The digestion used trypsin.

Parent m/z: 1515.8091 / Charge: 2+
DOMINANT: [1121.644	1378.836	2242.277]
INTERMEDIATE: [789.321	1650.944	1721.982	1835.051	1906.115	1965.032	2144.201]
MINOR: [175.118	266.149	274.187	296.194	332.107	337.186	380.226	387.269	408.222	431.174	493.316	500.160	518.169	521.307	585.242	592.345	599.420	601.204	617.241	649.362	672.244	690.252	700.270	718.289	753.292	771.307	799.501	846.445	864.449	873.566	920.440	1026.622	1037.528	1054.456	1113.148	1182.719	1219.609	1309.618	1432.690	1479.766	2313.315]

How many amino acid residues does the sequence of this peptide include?
Residues: 31.

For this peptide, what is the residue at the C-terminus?
Arginine [R].

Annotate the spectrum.
175.118 y(1) +R | 274.187 y(2) +V | 387.269 y(3) +L | 599.420 y(5) +LV | 799.501 y(7) +AE | 1026.622 y(9) +NI | 1182.719 y(11) +GV | 1378.836 y(13) +PV | 1650.944 y(16) +GSQ | 1721.982 y(17) +A | 1835.051 y(18) +I | 1906.115 y(19) +A | 2242.277 y(23) | 1121.644 y(23)++ | 2313.315 y(24) +A | 518.169 b(5) | 617.241 b(6) +V | 718.289 b(7) +T | 789.321 b(8) +A | 1054.456 b(11) +PPA | 1309.618 b(14) +AAI | 500.160 b(5)-H2O | 700.270 b(7)-H2O | 771.307 b(8)-H2O | 266.149 int APP | 332.107 int SDE | 337.186 int APPA | 408.222 int PPAAA | 431.174 int SDEV | 521.307 int PPAAAI

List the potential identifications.
#1 ADSDEVTAPPAAAIAGSQPVGVNIAELVLVR 0.99